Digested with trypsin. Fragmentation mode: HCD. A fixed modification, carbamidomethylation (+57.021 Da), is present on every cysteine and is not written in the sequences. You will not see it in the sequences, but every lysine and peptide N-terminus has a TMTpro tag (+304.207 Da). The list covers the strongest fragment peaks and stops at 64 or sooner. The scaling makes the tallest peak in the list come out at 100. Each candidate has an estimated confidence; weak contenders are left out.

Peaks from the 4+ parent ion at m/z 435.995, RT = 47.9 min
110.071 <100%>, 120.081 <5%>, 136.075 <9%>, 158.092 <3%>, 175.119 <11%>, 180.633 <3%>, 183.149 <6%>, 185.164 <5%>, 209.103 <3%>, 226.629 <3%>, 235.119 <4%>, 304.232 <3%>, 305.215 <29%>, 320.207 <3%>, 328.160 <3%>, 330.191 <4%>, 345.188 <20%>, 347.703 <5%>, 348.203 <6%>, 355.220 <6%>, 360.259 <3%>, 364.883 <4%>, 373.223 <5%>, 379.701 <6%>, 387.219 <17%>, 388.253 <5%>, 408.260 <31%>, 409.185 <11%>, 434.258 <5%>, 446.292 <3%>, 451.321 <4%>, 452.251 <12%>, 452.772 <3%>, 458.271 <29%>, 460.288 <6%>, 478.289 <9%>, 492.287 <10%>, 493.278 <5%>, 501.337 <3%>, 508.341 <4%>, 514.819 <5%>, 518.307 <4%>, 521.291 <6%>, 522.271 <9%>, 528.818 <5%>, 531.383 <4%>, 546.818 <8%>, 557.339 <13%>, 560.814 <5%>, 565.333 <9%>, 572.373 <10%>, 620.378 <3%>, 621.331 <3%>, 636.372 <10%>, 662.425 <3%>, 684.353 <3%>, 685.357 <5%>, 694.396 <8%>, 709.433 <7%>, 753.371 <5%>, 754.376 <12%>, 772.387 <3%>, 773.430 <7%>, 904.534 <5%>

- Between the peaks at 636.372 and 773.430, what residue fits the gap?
  gap=137.058; residue=histidine (H); residue mass=137.059

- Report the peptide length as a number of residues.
  12 amino acid residues.

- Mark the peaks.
  y1 = 175.119, y3 = 409.185, y4 = 522.271, y5 = 621.331, y6²⁺ = 379.701, b1 = 452.251, b2 = 565.333, b3 = 636.372, b4 = 773.430, b4²⁺ = 387.219, b6²⁺ = 492.287, b7²⁺ = 560.814, y1-NH3 = 158.092, y3-CH4SO = 345.188, y4-CH4SO = 458.271, y5-CH4SO = 557.339, y6-CH4SO = 694.396, y6-CH4SO²⁺ = 347.703, y8-CH4SO = 904.534, b2-CH4SO = 501.337, b3-CH4SO = 572.373, b4-CH4SO = 709.433, internal HPL = 348.203, imm. H = 110.071, tag ion = 305.215

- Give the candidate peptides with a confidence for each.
  M(ox)LAHPLHVISM(ox)R
Match probability: 0.99

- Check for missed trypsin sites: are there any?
  Missed sites: 0.

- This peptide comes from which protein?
  Mitochondrial carrier homolog 1 (MTCH1, Q9NZJ7), residues 210 to 221.